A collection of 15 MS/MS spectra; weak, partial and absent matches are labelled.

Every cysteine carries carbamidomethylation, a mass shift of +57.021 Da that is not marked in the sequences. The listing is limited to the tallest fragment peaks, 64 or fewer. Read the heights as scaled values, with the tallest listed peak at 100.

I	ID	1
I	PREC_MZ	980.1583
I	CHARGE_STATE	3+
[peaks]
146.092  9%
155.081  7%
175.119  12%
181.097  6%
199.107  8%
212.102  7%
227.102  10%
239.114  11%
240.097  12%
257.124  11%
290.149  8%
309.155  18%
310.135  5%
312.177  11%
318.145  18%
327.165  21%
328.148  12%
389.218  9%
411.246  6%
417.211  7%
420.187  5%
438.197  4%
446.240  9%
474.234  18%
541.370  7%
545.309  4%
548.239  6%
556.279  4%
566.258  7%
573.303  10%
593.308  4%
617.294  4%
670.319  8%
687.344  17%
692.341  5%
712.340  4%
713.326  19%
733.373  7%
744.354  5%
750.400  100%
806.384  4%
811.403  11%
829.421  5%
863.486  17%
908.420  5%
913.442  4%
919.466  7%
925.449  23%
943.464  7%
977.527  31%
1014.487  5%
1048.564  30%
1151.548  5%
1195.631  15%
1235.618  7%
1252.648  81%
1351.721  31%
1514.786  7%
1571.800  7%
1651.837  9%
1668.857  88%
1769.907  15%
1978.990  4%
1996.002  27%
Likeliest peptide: QQPTQFVNPETPGYVGFANLPNQVHR - 0.99
Precursor mass error: +0.3 ppm
Peak annotations: internal-PG = 155.081, y1 = 175.119, internal-PT-H2O = 181.097, internal-PT = 199.107, internal-NP = 212.102, internal-PE = 227.102, b2-H2O = 239.114, b2-NH3 = 240.097, b2 = 257.124, internal-QPT-H2O = 309.155, y2 = 312.177, internal-PGY = 318.145, internal-QPT = 327.165, internal-PET = 328.148, y3 = 411.246, internal-PGYV = 417.211, b4-NH3 = 438.197, internal-FANL = 446.240, internal-PTQF = 474.234, b5-NH3 = 566.258, internal-PTQFV = 573.303, internal-PTQFVN = 687.344, b6-H2O = 712.340, b6-NH3 = 713.326, y6-NH3 = 733.373, y6 = 750.400, b7-H2O = 811.403, b7 = 829.421, y7 = 863.486, b8-H2O = 925.449, b8 = 943.464, y8 = 977.527, y9 = 1048.564, b10-H2O = 1151.548, y10 = 1195.631, y11-NH3 = 1235.618, y11 = 1252.648, y12 = 1351.721, y13 = 1514.786, y14 = 1571.800, y15-NH3 = 1651.837, y15 = 1668.857, y16 = 1769.907, y18-NH3 = 1978.990, y18 = 1996.002

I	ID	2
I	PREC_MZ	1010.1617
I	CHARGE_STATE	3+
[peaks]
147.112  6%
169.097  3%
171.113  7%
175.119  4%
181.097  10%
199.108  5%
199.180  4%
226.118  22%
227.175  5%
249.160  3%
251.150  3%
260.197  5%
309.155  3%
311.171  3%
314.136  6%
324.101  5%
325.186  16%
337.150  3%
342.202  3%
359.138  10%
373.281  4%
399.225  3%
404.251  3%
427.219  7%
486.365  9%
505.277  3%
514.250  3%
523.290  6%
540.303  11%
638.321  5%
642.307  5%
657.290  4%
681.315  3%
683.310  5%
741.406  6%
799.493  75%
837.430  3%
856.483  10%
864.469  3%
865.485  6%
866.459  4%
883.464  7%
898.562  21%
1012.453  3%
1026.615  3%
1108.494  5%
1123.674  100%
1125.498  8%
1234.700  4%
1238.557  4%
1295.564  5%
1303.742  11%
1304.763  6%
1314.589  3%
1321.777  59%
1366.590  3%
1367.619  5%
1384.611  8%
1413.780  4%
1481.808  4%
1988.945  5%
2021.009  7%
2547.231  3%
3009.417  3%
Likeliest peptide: LLDGDQGPNTGGMGAYCPTPQVPTDLLLK - 0.99
Precursor mass error: -1.6 ppm
Peak annotations: y1 = 147.112, internal-PT-CO = 171.113, internal-PT-H2O = 181.097, internal-PT = 199.108, a2 = 199.180, internal-PQ = 226.118, b2 = 227.175, y2 = 260.197, internal-PTD = 314.136, internal-YC = 324.101, internal-PQV = 325.186, b3 = 342.202, internal-CPT = 359.138, y3 = 373.281, b4 = 399.225, internal-PTDL = 427.219, y4 = 486.365, b5 = 514.250, internal-PTPQV = 523.290, internal-PTDLL = 540.303, b6 = 642.307, b7-H2O = 681.315, y13++ = 741.406, y7 = 799.493, y8 = 898.562, y9 = 1026.615, b12-NH3 = 1108.494, y10 = 1123.674, b13-H2O = 1238.557, b14-H2O = 1295.564, y12 = 1321.777, b15-H2O = 1366.590, b15 = 1384.611, y13 = 1481.808

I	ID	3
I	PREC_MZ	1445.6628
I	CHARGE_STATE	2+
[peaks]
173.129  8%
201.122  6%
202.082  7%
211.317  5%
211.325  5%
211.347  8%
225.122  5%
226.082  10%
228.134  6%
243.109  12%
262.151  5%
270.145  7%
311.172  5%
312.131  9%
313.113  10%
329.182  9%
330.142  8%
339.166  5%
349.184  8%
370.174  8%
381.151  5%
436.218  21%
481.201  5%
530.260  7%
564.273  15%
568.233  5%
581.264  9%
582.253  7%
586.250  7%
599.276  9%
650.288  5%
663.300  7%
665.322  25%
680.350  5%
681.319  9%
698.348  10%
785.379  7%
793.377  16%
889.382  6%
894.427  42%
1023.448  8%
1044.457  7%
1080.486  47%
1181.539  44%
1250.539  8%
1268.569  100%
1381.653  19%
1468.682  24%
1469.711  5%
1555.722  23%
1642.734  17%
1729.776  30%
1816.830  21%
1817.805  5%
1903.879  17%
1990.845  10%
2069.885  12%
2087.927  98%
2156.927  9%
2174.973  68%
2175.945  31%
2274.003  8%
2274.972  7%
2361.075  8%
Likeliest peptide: TVQNSSVSPSSSSSSSLSTGETQTQSSSR - 0.99
Precursor mass error: +1.3 ppm
Peak annotations: a2 = 173.129, b2 = 201.122, internal-NS = 202.082, internal-VQ = 228.134, internal-QN = 243.109, y2 = 262.151, b3-H2O = 311.172, internal-QNS-H2O = 312.131, b3 = 329.182, internal-QNS = 330.142, y3 = 349.184, y4 = 436.218, b5 = 530.260, y5 = 564.273, b6-H2O = 599.276, y6 = 665.322, b7-H2O = 698.348, b8-H2O = 785.379, y7 = 793.377, y8 = 894.427, y21++ = 1044.457, y10 = 1080.486, y11 = 1181.539, y12-H2O = 1250.539, y12 = 1268.569, y13 = 1381.653, y14 = 1468.682, y15 = 1555.722, y16 = 1642.734, y17 = 1729.776, y18 = 1816.830, y19 = 1903.879, y20 = 1990.845, y21-H2O = 2069.885, y21 = 2087.927, y22-H2O = 2156.927, y22 = 2174.973, y23 = 2274.003, y24 = 2361.075

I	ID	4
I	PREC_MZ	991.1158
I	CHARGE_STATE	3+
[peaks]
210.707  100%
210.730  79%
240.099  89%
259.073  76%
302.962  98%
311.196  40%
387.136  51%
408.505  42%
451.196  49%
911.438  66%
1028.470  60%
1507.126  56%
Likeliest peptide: (-17.03)-QM(+15.99)QQQQQQQQQQQQHQQHQQTNR - 0.60
Peak annotations: b2 = 259.073, b3 = 387.136, b4-CH4SO = 451.196, y7 = 911.438, y16-NH3++ = 1028.470

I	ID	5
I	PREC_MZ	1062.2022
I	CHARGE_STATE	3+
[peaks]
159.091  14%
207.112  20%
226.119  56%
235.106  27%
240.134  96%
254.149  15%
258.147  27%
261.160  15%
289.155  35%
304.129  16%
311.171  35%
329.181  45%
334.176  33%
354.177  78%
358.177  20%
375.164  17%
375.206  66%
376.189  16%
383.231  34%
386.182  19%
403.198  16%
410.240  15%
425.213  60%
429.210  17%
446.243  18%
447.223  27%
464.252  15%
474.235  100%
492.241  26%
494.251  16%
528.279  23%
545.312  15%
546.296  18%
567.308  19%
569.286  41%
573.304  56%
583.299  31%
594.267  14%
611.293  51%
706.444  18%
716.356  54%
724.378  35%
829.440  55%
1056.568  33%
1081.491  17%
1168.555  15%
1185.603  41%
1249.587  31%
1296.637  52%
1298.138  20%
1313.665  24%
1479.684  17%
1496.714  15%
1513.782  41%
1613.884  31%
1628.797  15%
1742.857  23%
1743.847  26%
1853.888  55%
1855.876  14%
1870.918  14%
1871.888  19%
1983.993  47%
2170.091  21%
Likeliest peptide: GTVAYVPQQAWIQNDSLQENILFGHPMK - 0.99
Precursor mass error: +1.1 ppm
Peak annotations: Imm-W = 159.091, internal-AY-CO = 207.112, internal-PQ = 226.119, internal-AY = 235.106, b3-H2O = 240.134, b3 = 258.147, internal-LF = 261.160, b4-H2O = 311.171, b4 = 329.181, internal-VAY = 334.176, internal-PQQ = 354.177, y3-NH3 = 358.177, y3 = 375.206, internal-QAW = 386.182, internal-PQQA = 425.213, a5 = 464.252, b5-H2O = 474.235, b5 = 492.241, y4-H2O = 494.251, y5 = 569.286, b6-H2O = 573.304, internal-PQQAW = 611.293, y6 = 716.356, internal-PQQAWI = 724.378, y7 = 829.440, y9 = 1056.568, y10 = 1185.603, y11-NH3 = 1296.637, y11 = 1313.665, y13 = 1513.782, y14 = 1628.797, y15 = 1742.857, y15 isotope = 1743.847, y16 = 1870.918, y17 = 1983.993, y18 = 2170.091

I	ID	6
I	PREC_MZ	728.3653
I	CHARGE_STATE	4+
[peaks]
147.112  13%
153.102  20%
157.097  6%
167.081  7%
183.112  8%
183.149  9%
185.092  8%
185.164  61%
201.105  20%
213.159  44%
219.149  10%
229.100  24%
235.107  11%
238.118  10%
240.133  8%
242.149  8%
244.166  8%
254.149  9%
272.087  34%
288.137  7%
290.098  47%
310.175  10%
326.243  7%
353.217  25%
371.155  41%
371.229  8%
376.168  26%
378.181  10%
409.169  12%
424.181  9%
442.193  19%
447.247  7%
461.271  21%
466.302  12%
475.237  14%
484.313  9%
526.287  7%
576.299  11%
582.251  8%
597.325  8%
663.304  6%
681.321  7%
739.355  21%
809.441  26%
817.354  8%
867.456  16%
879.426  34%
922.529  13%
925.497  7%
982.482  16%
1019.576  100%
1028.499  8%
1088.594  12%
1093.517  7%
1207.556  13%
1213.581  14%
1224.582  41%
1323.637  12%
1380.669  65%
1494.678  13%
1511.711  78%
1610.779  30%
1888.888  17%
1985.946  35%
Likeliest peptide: VIISAPSADAPMFVMGVNQDKYDNSLK - 0.99
Precursor mass error: +0.6 ppm
Peak annotations: y1 = 147.112, internal-GV = 157.097, internal-PS-H2O = 167.081, internal-PS = 185.092, a2 = 185.164, internal-PM-CO = 201.105, b2 = 213.159, internal-PM = 229.100, internal-VMG = 288.137, b3 = 326.243, internal-PSAD = 371.155, internal-PMF = 376.168, internal-MFV = 378.181, internal-PSADA = 442.193, y4 = 461.271, b5-H2O = 466.302, internal-PMFV = 475.237, b5 = 484.313, y5 = 576.299, y6 = 739.355, y7 = 867.456, y15++ = 879.426, b10 = 925.497, y8 = 982.482, y9-NH3 = 1093.517, y10-NH3 = 1207.556, y10 = 1224.582, y12 = 1380.669, y13-NH3 = 1494.678, y13 = 1511.711, y14 = 1610.779, y16 = 1888.888, y17 = 1985.946

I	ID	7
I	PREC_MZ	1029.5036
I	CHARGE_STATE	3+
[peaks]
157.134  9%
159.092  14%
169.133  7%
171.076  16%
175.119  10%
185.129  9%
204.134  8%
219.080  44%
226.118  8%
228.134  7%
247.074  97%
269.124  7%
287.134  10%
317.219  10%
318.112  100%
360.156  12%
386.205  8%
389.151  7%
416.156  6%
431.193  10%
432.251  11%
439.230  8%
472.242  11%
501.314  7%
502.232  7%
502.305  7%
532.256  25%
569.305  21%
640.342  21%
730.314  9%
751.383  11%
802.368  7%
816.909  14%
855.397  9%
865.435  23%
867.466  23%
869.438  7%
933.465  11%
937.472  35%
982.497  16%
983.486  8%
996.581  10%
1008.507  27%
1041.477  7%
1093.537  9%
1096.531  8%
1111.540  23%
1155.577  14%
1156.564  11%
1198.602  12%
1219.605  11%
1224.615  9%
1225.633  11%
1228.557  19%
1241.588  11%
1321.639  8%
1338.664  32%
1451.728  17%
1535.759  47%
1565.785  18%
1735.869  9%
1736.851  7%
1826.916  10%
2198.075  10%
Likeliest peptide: DNWVFWAMLPPPPPPLPSPAAGSEPCQK - 0.90
Precursor mass error: +1.9 ppm
Peak annotations: Imm-W = 159.092, b3 = 416.156, y4 = 532.256, y16++ = 816.909, y17++ = 865.435, y12 = 1228.557, y15 = 1535.759, y18 = 1826.916

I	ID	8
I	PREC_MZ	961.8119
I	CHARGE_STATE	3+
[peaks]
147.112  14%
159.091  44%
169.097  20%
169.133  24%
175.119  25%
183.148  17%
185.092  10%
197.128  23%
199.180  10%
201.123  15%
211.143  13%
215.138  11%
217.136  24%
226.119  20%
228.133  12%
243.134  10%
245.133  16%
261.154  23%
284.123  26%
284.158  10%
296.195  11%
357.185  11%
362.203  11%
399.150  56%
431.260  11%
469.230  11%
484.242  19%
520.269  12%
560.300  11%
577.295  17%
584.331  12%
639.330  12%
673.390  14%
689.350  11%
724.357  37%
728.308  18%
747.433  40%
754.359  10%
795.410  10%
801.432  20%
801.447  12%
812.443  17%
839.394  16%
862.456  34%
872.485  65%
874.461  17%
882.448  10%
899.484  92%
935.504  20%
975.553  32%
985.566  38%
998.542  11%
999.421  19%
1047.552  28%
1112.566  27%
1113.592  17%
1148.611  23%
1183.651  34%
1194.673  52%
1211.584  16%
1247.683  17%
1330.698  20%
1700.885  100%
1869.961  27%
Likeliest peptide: DLKVENILLNDAGNYVLCDFGSATNK - 0.90
Precursor mass error: +0.6 ppm
Peak annotations: y1 = 147.112, a2 = 201.123, y2 = 261.154, b5-H2O++ = 284.158, y3 = 362.203, y5 = 520.269, y6 = 577.295, y7 = 724.357, b7-NH3 = 795.410, b7 = 812.443, y8 = 839.394, y9 = 999.421, y11 = 1211.584

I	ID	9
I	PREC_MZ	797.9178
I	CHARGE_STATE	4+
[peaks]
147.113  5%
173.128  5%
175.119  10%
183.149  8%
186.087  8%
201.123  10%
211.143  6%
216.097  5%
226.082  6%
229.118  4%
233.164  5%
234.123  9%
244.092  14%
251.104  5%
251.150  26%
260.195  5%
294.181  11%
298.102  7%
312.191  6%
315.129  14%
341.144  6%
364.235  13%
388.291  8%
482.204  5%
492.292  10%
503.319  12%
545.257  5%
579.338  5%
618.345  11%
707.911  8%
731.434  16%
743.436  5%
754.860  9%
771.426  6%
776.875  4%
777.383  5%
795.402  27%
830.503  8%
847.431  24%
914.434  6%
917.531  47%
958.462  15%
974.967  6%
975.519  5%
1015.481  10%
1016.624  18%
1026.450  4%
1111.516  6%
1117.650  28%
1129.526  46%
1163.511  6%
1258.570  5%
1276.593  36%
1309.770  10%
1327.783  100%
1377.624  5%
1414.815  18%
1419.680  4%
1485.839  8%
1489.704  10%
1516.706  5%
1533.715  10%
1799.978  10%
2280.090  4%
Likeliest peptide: LHLQSTDYGNFLANEASPLTVSVIDDKLK - 0.99
Precursor mass error: +0.6 ppm
Peak annotations: y1 = 147.113, internal-TV-CO = 173.128, internal-PL-CO = 183.149, internal-AN = 186.087, internal-TV = 201.123, internal-PL = 211.143, internal-QS = 216.097, internal-NE-H2O = 226.082, internal-ID = 229.118, internal-NE = 244.092, b2 = 251.150, y2 = 260.195, internal-PLT-H2O = 294.181, internal-PLT = 312.191, internal-ANE = 315.129, b3 = 364.235, y3 = 388.291, internal-YGNF = 482.204, b4 = 492.292, y4 = 503.319, y5 = 618.345, y13++ = 707.911, y6 = 731.434, y14++ = 743.436, b7-H2O = 777.383, b7 = 795.402, y7 = 830.503, y8 = 917.531, b8 = 958.462, b9 = 1015.481, b10-H2O = 1111.516, y10 = 1117.650, b10 = 1129.526, b11-H2O = 1258.570, b11 = 1276.593, y12-H2O = 1309.770, y12 = 1327.783, y13 = 1414.815, y14 = 1485.839, y17 = 1799.978

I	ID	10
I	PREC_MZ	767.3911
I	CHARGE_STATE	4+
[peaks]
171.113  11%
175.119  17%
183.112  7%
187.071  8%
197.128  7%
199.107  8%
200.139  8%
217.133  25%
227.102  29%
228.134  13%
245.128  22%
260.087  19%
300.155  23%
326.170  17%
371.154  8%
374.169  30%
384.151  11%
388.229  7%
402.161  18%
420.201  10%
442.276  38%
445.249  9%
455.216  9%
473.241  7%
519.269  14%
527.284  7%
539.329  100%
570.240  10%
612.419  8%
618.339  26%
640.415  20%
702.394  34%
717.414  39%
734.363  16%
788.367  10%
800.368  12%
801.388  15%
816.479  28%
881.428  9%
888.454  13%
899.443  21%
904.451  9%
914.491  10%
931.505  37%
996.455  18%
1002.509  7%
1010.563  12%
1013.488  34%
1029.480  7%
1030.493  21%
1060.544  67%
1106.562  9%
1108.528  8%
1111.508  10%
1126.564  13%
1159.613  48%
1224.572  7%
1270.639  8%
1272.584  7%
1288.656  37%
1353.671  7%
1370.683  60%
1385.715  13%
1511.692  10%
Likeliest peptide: RVIISAPSADAPMFVMGVNQDKYDNSLK - 0.60
Peak annotations: a6 = 612.419, b6 = 640.415, b10 = 1010.563, y10 = 1224.572, y13 = 1511.692

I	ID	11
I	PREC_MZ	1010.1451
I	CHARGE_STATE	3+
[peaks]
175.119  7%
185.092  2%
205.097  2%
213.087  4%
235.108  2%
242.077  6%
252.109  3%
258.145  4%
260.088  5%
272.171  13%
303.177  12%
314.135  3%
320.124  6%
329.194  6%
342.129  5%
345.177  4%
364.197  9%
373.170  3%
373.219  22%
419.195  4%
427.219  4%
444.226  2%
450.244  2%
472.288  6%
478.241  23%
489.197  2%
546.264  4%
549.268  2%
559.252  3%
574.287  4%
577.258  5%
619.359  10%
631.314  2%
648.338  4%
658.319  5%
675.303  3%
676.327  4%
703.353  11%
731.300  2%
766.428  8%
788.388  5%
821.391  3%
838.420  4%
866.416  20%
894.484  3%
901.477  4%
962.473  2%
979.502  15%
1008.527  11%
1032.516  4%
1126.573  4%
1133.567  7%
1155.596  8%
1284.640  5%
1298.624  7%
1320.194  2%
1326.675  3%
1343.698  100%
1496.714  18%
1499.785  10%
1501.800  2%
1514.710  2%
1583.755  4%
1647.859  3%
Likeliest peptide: (+42.01)-ALHNPQYIFGDFSPDEFNQFFVTPR - 0.99
Precursor mass error: -1.9 ppm
Peak annotations: y1 = 175.119, internal-SP = 185.092, internal-FG = 205.097, internal-PD = 213.087, internal-FS = 235.108, internal-HN = 252.109, y2 = 272.171, internal-FGD = 320.124, internal-PDE = 342.129, b3 = 364.197, y3 = 373.219, a4 = 450.244, y4 = 472.288, b4 = 478.241, internal-PDEF = 489.197, y5 = 619.359, b6 = 703.353, internal-PDEFNQ = 731.300, y6 = 766.428, a7 = 838.420, b7 = 866.416, y7 = 894.484, b8-NH3 = 962.473, b8 = 979.502, y8 = 1008.527, b9 = 1126.573, y9 = 1155.596, y10 = 1284.640, b11 = 1298.624, y12 = 1496.714, b13-H2O = 1514.710, y13 = 1583.755

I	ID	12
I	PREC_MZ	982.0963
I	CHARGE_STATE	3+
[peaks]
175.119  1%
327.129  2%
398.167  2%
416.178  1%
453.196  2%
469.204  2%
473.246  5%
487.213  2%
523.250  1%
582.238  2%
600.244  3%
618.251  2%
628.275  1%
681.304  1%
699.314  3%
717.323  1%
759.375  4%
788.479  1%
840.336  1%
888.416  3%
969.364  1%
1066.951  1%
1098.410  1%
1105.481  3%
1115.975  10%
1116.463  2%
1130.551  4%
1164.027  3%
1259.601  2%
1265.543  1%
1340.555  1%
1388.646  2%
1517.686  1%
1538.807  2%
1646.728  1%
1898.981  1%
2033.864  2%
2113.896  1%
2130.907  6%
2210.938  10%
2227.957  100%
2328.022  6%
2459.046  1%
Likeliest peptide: AADGTAMVPPEEEEEEEGGKEGTQPSNR - 0.99
Precursor mass error: -0.2 ppm
Peak annotations: y1 = 175.119, b5-H2O = 398.167, b5 = 416.178, internal-PPEE = 453.196, b6-H2O = 469.204, y4 = 473.246, b6 = 487.213, internal-PPEEE = 582.238, b7-H2O = 600.244, b7 = 618.251, b8-H2O = 699.314, b8 = 717.323, y7 = 759.375, y8 = 888.416, y20-H2O++ = 1105.481, y11 = 1130.551, y21++ = 1164.027, y12 = 1259.601, y13 = 1388.646, y14 = 1517.686, y15 = 1646.728, y18 = 2033.864, y19-NH3 = 2113.896, y19 = 2130.907, y20-NH3 = 2210.938, y20 = 2227.957

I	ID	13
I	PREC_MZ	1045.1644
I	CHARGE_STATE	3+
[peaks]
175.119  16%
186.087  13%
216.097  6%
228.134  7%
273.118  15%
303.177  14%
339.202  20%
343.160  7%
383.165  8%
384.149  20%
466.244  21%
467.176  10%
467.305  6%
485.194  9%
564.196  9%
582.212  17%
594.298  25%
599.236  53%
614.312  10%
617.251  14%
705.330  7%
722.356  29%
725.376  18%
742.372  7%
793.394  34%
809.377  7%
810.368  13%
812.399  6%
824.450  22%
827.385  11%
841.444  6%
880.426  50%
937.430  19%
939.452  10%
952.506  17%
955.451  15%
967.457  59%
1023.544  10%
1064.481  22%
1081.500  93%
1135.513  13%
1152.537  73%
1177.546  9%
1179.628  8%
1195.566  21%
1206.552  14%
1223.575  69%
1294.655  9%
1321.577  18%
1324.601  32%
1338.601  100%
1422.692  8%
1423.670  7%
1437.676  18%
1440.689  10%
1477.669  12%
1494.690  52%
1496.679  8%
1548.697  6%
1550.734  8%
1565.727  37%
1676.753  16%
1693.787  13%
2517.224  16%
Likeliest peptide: QSGQTDPLQKEEVQAGVDAANSSAQQYQR - 0.99
Precursor mass error: +0.2 ppm
Peak annotations: y1 = 175.119, internal-GQ = 186.087, b2 = 216.097, internal-VQ = 228.134, b3 = 273.118, y2 = 303.177, internal-PLQ = 339.202, internal-AGVD = 343.160, b4-H2O = 383.165, b4-NH3 = 384.149, y3 = 466.244, b5-NH3 = 485.194, y4 = 594.298, b6-H2O = 599.236, b6 = 617.251, y5-NH3 = 705.330, y5 = 722.356, internal-PLQKEE = 725.376, y6 = 793.394, b8-H2O = 809.377, b8-NH3 = 810.368, b8 = 827.385, y7 = 880.426, b9-H2O = 937.430, b9 = 955.451, y8 = 967.457, y9-NH3 = 1064.481, y9 = 1081.500, y10-NH3 = 1135.513, y10 = 1152.537, b11-NH3 = 1195.566, y11 = 1223.575, y12-NH3 = 1321.577, b12-NH3 = 1324.601, y12 = 1338.601, b13-H2O = 1422.692, b13-NH3 = 1423.670, y13 = 1437.676, b13 = 1440.689, y14-NH3 = 1477.669, y14 = 1494.690, y15-NH3 = 1548.697, b14-H2O = 1550.734, y15 = 1565.727, y16-NH3 = 1676.753, y16 = 1693.787, y23 = 2517.224

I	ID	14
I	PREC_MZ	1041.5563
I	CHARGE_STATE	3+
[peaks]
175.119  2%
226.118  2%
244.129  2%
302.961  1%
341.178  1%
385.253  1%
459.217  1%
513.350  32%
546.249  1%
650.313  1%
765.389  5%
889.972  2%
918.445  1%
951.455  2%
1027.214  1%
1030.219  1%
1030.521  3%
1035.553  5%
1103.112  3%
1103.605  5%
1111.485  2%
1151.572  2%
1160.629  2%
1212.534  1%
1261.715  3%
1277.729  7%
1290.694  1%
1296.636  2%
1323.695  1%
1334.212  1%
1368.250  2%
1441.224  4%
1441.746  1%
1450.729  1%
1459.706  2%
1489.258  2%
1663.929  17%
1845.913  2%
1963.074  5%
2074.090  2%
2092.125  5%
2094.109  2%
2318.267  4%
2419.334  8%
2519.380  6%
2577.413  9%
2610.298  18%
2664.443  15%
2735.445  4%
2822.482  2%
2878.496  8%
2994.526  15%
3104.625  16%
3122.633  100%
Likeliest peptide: KDGSASGTTLLEALDCILPPTRPTDKPLR - 0.99
Precursor mass error: +0.9 ppm
Peak annotations: y1 = 175.119, b2-H2O = 226.118, b2 = 244.129, internal-DKP = 341.178, y3 = 385.253, b5 = 459.217, y4 = 513.350, b6 = 546.249, y15++ = 889.972, b10 = 918.445, p-H2O+++ = 1035.553, y19++ = 1103.112, y19++ isotope = 1103.605, y11 = 1277.729, b25-H2O++ = 1296.636, y24-H2O++ = 1323.695, y25++ = 1368.250, b15 = 1459.706, y28-NH3++ = 1489.258, y14 = 1663.929, b18 = 1845.913, y17 = 1963.074, y18-H2O = 2074.090, y18 = 2092.125, y20 = 2318.267, y21 = 2419.334, y23 = 2577.413, b25 = 2610.298, y24 = 2664.443, y25 = 2735.445, y26 = 2822.482, y28 = 2994.526, p = 3122.633

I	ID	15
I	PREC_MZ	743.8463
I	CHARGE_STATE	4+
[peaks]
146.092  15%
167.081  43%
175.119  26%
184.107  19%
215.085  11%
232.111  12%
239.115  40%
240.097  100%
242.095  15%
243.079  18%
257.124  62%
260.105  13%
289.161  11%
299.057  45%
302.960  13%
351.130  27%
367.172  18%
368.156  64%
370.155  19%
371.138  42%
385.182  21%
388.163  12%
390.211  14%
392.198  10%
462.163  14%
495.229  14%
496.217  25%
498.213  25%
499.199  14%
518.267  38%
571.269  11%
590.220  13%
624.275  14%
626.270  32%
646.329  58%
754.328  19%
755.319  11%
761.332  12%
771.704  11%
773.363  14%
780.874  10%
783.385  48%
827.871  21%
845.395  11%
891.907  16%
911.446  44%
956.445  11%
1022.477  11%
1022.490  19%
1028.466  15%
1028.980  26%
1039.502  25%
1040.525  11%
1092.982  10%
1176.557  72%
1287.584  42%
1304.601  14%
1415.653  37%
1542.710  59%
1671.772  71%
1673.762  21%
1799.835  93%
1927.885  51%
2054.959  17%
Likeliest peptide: QMQQQQQQQQQQQQHQQHQQTNR - 0.99
Precursor mass error: -0.1 ppm
Peak annotations: y1 = 175.119, a2 = 232.111, b2-H2O = 242.095, b2-NH3 = 243.079, internal-QQ = 257.124, b2 = 260.105, y2 = 289.161, b3-H2O = 370.155, b3-NH3 = 371.138, internal-QQQ = 385.182, b3 = 388.163, y3 = 390.211, y6++ = 392.198, internal-HQQT = 495.229, b4-H2O = 498.213, b4-NH3 = 499.199, y4 = 518.267, b5-H2O = 626.270, y5 = 646.329, b6-H2O = 754.328, b6-NH3 = 755.319, y12++ = 780.874, y6 = 783.385, y7 = 911.446, y8-NH3 = 1022.477, b8 = 1028.466, y8 = 1039.502, y9 = 1176.557, y10-NH3 = 1287.584, y10 = 1304.601, y11-NH3 = 1415.653, y12-H2O = 1542.710, y13-NH3 = 1671.772, y14-NH3 = 1799.835, y15-NH3 = 1927.885, y16-H2O = 2054.959

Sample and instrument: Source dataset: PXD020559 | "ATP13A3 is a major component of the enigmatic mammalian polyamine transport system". The sample analysed here came from Cricetulus griseus. The study asks why mutant Chinese hamster ovary cells (CHO-MG) take up less polyamine and resist the polyamine synthesis inhibitor MGBG. Label-free membrane proteomics compared four biological replicates each of wild-type CHO and CHO-MG cells, alongside genome sequencing and knockdown or complementation of ATP13A3. The sample was digested using trypsin. The spectra were recorded on Q Exactive HF. Where isotope peaks gave a fragment's charge, it was converted to its singly charged m/z.